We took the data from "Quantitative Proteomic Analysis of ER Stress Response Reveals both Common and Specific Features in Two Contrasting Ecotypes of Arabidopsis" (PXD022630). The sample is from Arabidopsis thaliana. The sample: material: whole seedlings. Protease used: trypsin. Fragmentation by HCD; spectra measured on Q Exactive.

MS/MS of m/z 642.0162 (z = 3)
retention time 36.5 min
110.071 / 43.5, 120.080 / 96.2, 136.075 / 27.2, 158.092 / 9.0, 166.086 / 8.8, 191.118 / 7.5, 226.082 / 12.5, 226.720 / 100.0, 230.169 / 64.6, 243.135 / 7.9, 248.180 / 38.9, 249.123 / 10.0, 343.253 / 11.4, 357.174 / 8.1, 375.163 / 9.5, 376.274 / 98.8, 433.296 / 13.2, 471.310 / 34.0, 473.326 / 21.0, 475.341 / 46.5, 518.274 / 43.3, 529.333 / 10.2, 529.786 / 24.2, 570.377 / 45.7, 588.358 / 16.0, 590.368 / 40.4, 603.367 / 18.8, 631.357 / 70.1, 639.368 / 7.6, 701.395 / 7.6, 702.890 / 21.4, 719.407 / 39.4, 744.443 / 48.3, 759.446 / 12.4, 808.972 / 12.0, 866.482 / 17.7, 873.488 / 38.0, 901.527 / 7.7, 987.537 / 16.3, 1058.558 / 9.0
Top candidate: [TMT6plex]-SNSILENAFEDVK[TMT6plex] 99%
Modified residues: a TMT 6/10/11-plex tag on the N-terminus and a TMT 6/10/11-plex tag on K13 | Molecular formula: C79[13C]8H140N18[15N]2O28 | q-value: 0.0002 | Neutral mass: 1923.027 Da | Stretches of unproven order: S1-S3
Assigned peaks: y1 = 376.274 | y2 = 475.341 | y3 = 590.368 | y4 = 719.407 | y5 = 866.482 | b3 = 518.274 | b4 = 631.357 | b5 = 744.443 | b6 = 873.488 | b7 = 987.537 | b8 = 1058.558 | y4-H2O = 701.395 | a4 = 603.367 | internal LE = 243.135 | internal LEN = 357.174 | immonium F = 120.080 | tag ion = 230.169